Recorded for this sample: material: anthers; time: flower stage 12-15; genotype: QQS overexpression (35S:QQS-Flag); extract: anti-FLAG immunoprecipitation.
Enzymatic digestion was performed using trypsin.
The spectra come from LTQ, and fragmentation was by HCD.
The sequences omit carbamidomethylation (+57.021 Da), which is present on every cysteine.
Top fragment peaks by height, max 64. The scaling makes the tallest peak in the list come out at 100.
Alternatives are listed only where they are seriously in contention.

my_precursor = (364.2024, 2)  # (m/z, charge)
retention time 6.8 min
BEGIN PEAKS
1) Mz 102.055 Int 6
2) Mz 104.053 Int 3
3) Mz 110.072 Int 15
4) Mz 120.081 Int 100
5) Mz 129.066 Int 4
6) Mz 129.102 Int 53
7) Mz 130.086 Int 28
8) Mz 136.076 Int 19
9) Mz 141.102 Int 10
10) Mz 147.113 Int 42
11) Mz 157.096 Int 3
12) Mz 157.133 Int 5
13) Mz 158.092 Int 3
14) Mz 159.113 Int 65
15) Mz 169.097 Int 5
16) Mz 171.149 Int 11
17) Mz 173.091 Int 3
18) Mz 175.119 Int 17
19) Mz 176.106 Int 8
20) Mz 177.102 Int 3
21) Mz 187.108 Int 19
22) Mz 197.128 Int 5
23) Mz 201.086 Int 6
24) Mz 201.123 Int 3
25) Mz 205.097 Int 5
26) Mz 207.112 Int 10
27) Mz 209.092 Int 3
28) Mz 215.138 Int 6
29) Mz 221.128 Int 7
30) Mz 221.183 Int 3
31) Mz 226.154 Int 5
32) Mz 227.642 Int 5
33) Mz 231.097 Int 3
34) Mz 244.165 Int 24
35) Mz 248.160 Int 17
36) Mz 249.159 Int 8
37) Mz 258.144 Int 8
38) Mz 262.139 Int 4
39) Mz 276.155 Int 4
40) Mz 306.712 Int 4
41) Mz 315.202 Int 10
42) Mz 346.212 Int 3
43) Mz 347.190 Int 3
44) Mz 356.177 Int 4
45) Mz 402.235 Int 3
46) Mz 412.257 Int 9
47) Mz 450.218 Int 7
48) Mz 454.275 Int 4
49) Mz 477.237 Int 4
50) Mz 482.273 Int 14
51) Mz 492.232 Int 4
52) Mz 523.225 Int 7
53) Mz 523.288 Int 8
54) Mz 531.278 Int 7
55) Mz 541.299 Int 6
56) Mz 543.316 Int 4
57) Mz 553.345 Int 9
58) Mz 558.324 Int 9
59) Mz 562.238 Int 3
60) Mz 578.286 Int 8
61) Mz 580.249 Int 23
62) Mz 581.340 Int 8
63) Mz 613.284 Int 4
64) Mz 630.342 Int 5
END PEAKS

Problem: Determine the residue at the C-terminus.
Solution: K, that is, lysine.

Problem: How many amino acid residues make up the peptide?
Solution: The peptide has 7 residues.

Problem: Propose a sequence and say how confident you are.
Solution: SVEPAPK, 98%

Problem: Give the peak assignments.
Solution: 102.055 [E immonium]; 129.102 [y1-18]; 130.086 [y1-17]; 147.113 [y1]; 159.113 [a2]; 169.097 [b2-18]; 187.108 [b2]; 226.154 [y2-18]; 244.165 [y2]; 315.202 [y3]; 412.257 [y4]; 523.288 [y5-18]; 541.299 [y5]

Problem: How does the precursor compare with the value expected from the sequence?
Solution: With a calculated m/z of 364.2029, the error comes to -1.3 ppm.